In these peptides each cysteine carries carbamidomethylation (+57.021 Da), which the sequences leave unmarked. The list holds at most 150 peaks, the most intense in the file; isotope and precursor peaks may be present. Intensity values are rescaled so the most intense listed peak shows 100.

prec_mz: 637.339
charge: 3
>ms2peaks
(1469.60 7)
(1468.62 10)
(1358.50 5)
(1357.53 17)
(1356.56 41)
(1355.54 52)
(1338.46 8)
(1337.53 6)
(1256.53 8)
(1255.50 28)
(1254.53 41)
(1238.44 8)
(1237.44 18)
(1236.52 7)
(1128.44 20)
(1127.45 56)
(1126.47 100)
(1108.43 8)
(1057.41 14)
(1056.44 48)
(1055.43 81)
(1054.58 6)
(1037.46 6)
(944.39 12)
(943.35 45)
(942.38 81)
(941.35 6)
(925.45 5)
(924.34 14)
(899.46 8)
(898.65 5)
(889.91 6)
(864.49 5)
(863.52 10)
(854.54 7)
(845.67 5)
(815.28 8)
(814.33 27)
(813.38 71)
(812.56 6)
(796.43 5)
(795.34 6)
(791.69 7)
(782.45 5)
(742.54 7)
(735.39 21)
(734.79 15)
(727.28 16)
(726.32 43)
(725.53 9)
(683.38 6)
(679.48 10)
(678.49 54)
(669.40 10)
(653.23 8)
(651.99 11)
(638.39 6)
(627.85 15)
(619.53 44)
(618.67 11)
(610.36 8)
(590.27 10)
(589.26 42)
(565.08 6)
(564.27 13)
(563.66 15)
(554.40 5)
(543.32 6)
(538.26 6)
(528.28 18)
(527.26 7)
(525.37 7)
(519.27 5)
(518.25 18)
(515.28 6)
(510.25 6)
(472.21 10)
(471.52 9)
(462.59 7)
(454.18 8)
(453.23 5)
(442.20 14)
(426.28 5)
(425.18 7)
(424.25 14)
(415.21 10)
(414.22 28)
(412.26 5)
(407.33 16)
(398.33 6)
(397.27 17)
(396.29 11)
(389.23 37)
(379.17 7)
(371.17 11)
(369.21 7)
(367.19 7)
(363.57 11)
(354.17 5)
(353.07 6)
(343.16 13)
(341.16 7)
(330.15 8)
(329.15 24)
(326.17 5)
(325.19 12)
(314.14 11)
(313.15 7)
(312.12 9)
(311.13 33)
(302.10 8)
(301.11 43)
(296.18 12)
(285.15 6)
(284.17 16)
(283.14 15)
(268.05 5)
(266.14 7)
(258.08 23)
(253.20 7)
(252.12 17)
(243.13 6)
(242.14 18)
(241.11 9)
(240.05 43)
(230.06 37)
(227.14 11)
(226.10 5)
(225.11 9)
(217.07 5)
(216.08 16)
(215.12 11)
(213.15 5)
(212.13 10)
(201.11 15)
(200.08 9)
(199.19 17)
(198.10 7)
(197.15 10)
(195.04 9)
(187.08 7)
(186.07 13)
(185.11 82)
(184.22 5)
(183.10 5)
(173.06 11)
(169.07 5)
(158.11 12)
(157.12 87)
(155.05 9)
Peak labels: 389.23 is y(3) +GFR(+10.01); 195.04 is y(3)^2+; 518.25 is y(4) +E; 589.26 is y(5) +A; 726.32 is y(6) +H; 813.38 is y(7) +S; 407.33 is y(7)^2+; 942.38 is y(8) +E; 1055.43 is y(9) +L; 528.28 is y(9)^2+; 1126.47 is y(10) +A; 563.66 is y(10)^2+; 1254.53 is y(11) +Q; 627.85 is y(11)^2+; 1355.54 is y(12) +T; 678.49 is y(12)^2+; 1468.62 is y(13) +L; 734.79 is y(13)^2+; 242.14 is b(3) +LAG; 329.15 is b(4) +S; 442.20 is b(5) +L; 314.14 is y(2)-H2O; 371.17 is y(3)-H2O; 795.34 is y(7)-H2O; 924.34 is y(8)-H2O; 1037.46 is y(9)-H2O; 1236.52 is y(11)-H2O; 669.40 is y(12)-H2O^2+; 311.13 is b(4)-H2O; 424.25 is b(5)-H2O; 157.12 is a(2); 301.11 is a(4); 414.22 is a(5); 185.11 is y(1) or b(2); 863.52 is y(16)^2+ or b(17)^2+; 590.27 is y(5) iso1; 727.28 is y(6) iso1; 814.33 is y(7) iso1; 943.35 is y(8) iso1; 1056.44 is y(9) iso1; 1127.45 is y(10) iso1; 1255.50 is y(11) iso1; 1356.56 is y(12) iso1; 1469.60 is y(13) iso1
Likeliest peptide: LAGSLLTQALESHAEGFR(+10.01), 0.99
Modified residues: a heavy SILAC label on R18
Chemical formula: C77[13C]6H134N20[15N]4O27
Share of listed intensity explained: 58%
Source protein: Mannosyl-oligosaccharide glucosidase (MOGS, Q13724)
Protein positions: 352-369
Protein's organism: Homo sapiens
Observed mass: 1908.995 Da
Stretches of unproven order: L1-G3, G16-R18

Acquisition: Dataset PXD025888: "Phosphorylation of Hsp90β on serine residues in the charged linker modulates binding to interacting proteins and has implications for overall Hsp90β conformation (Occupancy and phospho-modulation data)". Sample: Homo sapiens. Note that the instrument was Orbitrap Fusion. Expect fragment mass errors of up to 0.5 m/z.